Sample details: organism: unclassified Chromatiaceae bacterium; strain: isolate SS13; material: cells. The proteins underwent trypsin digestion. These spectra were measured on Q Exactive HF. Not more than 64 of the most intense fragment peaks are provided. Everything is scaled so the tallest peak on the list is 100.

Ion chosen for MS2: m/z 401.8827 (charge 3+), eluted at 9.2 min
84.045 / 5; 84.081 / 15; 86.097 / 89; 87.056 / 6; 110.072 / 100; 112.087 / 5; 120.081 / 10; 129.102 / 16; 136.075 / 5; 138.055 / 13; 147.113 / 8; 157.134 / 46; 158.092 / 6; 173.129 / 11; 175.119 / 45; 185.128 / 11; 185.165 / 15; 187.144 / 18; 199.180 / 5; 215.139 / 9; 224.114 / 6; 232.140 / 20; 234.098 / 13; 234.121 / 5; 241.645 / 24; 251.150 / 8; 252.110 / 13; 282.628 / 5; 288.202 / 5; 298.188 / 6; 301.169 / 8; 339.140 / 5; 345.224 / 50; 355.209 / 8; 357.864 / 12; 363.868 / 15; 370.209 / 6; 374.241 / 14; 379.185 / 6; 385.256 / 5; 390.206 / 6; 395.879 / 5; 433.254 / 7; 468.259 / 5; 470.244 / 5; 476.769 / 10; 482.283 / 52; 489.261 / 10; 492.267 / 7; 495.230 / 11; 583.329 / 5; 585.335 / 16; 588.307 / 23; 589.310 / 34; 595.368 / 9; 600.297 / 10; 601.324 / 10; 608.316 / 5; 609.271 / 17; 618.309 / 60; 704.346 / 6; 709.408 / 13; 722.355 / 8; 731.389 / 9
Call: GGHSGVNIHLGR
Match probability: 0.99
Modifications: none | Calculated mass: 1202.6269 Da | Share of listed intensity explained: 55% | Backbone bonds with an ion: 9 of 11 | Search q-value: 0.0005 | Observed mass: 1202.626 Da | Order taken from the database: G5-V6
Matched peaks:
84.045 / 5 none; 84.081 / 15 none; 86.097 / 89 imm L/I; 87.056 / 6 a2; 110.072 / 100 imm H; 112.087 / 5 imm R-NH3; 120.081 / 10 none; 129.102 / 16 none; 136.075 / 5 none; 138.055 / 13 none; 147.113 / 8 none; 157.134 / 46 none; 158.092 / 6 y1-NH3; 173.129 / 11 none; 175.119 / 45 y1; 185.128 / 11 none; 185.165 / 15 none; 187.144 / 18 none; 199.180 / 5 none; 215.139 / 9 none; 224.114 / 6 a3; 232.140 / 20 y2; 234.098 / 13 b3-H2O; 234.121 / 5 none; 241.645 / 24 y4²⁺; 251.150 / 8 internal IH; 252.110 / 13 b3; 282.628 / 5 none; 288.202 / 5 none; 298.188 / 6 y5²⁺; 301.169 / 8 none; 339.140 / 5 b4; 345.224 / 50 y3; 355.209 / 8 y6²⁺; 357.864 / 12 none; 363.868 / 15 y10³⁺; 370.209 / 6 none; 374.241 / 14 none; 379.185 / 6 none; 385.256 / 5 none; 390.206 / 6 none; 395.879 / 5 parent-H2O³⁺; 433.254 / 7 y8²⁺; 468.259 / 5 y9-NH3²⁺; 470.244 / 5 none; 476.769 / 10 y9²⁺; 482.283 / 52 y4; 489.261 / 10 none; 492.267 / 7 none; 495.230 / 11 b6; 583.329 / 5 none; 585.335 / 16 none; 588.307 / 23 none; 589.310 / 34 none; 595.368 / 9 y5; 600.297 / 10 none; 601.324 / 10 none; 608.316 / 5 none; 609.271 / 17 b7; 618.309 / 60 none; 704.346 / 6 b8-H2O; 709.408 / 13 y6; 722.355 / 8 b8; 731.389 / 9 none